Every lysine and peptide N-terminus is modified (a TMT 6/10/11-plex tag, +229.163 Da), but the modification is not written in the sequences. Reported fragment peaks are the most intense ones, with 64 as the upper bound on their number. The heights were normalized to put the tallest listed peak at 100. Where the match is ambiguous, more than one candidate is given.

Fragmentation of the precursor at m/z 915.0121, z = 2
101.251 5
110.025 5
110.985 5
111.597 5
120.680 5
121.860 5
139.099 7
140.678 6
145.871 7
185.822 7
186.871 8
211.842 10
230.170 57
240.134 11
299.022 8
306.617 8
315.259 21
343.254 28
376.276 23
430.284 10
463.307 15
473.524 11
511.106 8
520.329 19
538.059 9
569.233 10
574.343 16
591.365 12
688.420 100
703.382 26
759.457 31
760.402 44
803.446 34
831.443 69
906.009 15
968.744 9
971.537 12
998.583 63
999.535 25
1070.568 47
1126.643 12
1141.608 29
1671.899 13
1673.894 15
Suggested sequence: LSGSEGAPAAAPAGSK (confidence 99%)
Modified residues: only the fixed ones
Theoretical neutral mass: 1828.0096 Da
Error: +0.0 ppm
Explained intensity: 81%
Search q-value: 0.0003
Residues whose order the peaks leave open: G3-S4, P8-A9
Ions assigned: {"376.276": "y(1) +K", "463.307": "y(2) +S", "520.329": "y(3) +G", "591.365": "y(4) +A", "688.420": "y(5) +P", "759.457": "y(6) +A", "998.583": "y(9) +PAA", "1126.643": "y(11) +GA", "343.254": "b(1) +L", "430.284": "b(2) +S", "574.343": "b(4) +GS", "703.382": "b(5) +E", "760.402": "b(6) +G", "831.443": "b(7) +A", "999.535": "b(9) +PA", "1070.568": "b(10) +A", "1141.608": "b(11) +A", "315.259": "a(1)", "803.446": "a(7)", "971.537": "a(9)", "906.009": "p-H2O++", "240.134": "int(APA)", "230.170": "intact tag"}

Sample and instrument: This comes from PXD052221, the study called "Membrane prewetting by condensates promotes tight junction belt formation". Source organism: Canis lupus familiaris. Experimental condition: strain: MDCK-II. Proteins were cut into peptides with trypsin. Run on Orbitrap Fusion Lumos.